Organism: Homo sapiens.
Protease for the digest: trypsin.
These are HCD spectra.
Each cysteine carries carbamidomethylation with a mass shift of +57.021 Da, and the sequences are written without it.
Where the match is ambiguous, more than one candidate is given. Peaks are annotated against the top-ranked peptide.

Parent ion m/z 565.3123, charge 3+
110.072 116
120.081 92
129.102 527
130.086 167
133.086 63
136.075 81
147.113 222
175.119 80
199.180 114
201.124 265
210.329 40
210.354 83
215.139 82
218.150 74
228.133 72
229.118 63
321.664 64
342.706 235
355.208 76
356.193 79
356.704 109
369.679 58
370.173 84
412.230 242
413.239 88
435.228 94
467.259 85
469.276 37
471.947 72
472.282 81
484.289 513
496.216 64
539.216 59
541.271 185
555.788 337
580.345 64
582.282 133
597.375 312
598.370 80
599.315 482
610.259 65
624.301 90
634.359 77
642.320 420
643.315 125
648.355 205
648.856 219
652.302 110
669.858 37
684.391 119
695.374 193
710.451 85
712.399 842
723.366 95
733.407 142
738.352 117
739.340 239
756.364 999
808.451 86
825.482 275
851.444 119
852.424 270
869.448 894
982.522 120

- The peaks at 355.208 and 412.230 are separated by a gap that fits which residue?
  Gap: 57.022 | Match: glycine (G) | Residue mass: 57.021

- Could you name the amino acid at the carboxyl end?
  K (lysine).

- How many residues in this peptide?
  A total of 16 residues.

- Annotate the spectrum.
  y7: 756.36
y8: 869.45
b7: 712.40
y1-H2O: 129.10
b6: 599.32
y6: 642.32
b8: 825.48
y8-NH3: 852.42
a2: 201.12
y4: 412.23
y7-NH3: 739.34
y1: 147.11
b7-NH3: 695.37
y5: 541.27
y1-NH3: 130.09
y14++: 733.41
b6-NH3: 582.28
y9: 982.52
y8-H2O: 851.44
y7-H2O: 738.35
immonium H: 110.07
b7++: 356.70
y8++: 435.23
b8-NH3: 808.45
b5-H2O: 467.26
y7-NH3++: 370.17
AGNI internal: 356.19
y3: 355.21
y2: 218.15
NI internal: 228.13
y6++: 321.66
b2: 229.12
y7-H2O++: 369.68

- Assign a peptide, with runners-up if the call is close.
  DIKAGNILLNTEGHAK, secure

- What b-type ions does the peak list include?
  b2, b6, b7 and b8.

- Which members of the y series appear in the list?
  y1, y2, y3, y4, y5, y6, y7, y8, y9 and y14.